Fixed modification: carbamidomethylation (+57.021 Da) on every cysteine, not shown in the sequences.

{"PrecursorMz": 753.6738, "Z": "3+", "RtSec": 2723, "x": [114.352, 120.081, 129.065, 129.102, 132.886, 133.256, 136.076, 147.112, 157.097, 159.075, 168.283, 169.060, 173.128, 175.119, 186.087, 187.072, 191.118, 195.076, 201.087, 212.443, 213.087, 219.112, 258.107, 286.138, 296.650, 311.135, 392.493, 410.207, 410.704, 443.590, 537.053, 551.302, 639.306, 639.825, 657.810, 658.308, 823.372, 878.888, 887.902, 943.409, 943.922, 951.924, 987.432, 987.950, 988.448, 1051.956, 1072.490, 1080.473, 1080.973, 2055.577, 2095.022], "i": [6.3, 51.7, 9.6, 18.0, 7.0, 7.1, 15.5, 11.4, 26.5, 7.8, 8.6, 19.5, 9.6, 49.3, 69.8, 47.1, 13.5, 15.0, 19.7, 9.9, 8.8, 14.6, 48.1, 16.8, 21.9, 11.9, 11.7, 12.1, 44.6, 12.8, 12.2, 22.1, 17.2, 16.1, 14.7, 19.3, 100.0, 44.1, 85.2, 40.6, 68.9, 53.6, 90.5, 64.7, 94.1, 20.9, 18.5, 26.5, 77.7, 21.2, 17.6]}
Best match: VGEAQETTEEFNREMFWR (0.99)
Elemental formula: C98H143N27O33S | Theoretical neutral mass: 2258.0062 Da | Precursor mass error: -2.9 ppm | Bonds covered: 9 of 17 | Source protein: Cyclin-D1-binding protein 1 (CCNDBP1, O95273) | Location: 37-54 | Taxon: Homo sapiens | Precursor neutral mass: 2258.000 Da | Order taken from the database: T7-E9, E10-E14, M15-W17
Annotation: 175.119 -> y1, 639.306 -> y4, 657.810 -> y9++, 823.372 -> y12++, 887.902 -> y13++, 951.924 -> y14++, 987.432 -> y15++, 1051.956 -> y16++, 1080.473 -> y17++, 157.097 -> b2, 286.138 -> b3, 878.888 -> y13-H2O++, 943.409 -> y14-NH3++, 129.102 -> a2, 159.075 -> GE-CO internal, 169.060 -> GE-H2O internal, 187.072 -> GE internal, 201.087 -> EA internal, 258.107 -> QE internal, 120.081 -> Imm-F, 658.308 -> y9++ M+1

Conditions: The sample comes from Homo sapiens. enzyme=trypsin. The experiment used HCD for fragmentation.